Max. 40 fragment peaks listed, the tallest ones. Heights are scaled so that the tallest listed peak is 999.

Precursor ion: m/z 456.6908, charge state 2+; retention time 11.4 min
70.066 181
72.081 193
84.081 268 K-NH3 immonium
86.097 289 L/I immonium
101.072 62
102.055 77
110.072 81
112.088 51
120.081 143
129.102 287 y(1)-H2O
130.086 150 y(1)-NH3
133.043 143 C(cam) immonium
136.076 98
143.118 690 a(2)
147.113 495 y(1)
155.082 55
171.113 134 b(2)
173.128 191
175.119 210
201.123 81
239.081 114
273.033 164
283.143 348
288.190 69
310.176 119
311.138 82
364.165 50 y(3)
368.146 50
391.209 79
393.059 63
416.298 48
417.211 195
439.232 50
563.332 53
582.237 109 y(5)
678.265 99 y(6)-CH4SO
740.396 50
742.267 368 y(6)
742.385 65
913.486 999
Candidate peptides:
- GIC[Carbamidomethyl]AM[Oxidation]C[Carbamidomethyl]GK, 99%
Modified residues: carbamidomethylation on C3, oxidation on M5 and carbamidomethylation on C6
Calculated mass: 911.3663 Da
Precursor mass error: +0.8 ppm
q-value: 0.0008
Order taken from the database: G1-I2, A4-M5, C6-G7

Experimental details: Proteins were digested with trypsin. MS instrument: Q Exactive Plus.